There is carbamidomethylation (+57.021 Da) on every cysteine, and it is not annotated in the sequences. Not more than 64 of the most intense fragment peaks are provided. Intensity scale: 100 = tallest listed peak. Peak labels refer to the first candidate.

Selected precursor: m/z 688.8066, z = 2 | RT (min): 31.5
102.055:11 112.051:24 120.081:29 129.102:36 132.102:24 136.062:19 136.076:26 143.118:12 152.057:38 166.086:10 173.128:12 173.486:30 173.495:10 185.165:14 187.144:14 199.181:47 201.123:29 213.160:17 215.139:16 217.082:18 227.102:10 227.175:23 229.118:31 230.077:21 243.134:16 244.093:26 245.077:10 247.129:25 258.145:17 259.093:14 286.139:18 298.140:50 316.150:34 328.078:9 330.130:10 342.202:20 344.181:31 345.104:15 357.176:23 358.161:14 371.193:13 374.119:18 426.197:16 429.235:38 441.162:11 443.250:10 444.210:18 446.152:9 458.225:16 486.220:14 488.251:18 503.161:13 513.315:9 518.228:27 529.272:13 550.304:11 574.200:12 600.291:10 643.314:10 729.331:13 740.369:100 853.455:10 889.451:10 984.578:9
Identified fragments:
132.102 y1
247.129 y2
227.175 b2
342.202 b3
600.291 b5
729.331 b6
229.118 y2-H2O
199.181 a2
102.055 immonium E
Proposed peptide: LLDEEEATDNDL
Confidence in the match: 85%
Also possible: something else, probability 15%
Mods: none; Elemental formula: C56H89N13O27; Precursor error: -0.3 ppm; Share of listed intensity explained: 16%; Cleavages seen: 6 of 11; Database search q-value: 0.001; Source protein: Programmed cell death 6-interacting protein (PDCD6IP, Q8WUM4); Residues: 457-468; Protein's organism: Homo sapiens; Observed mass: 1375.599 Da; Termini: one end was not made by the enzyme; Order taken from the database: A7-N10

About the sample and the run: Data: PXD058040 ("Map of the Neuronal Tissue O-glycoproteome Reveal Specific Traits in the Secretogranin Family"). Taxonomy: Homo sapiens. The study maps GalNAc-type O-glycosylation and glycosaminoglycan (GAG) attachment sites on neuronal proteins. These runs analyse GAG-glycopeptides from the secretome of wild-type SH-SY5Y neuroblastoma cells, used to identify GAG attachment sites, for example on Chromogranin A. Sample conditions: strain: SH-SY5Y; material: conditioned culture medium (secretome); genotype: wild type; medium: serum-free RPMI. The proteins underwent trypsin digestion. The spectra come from Orbitrap Fusion, and fragmentation was by HCD.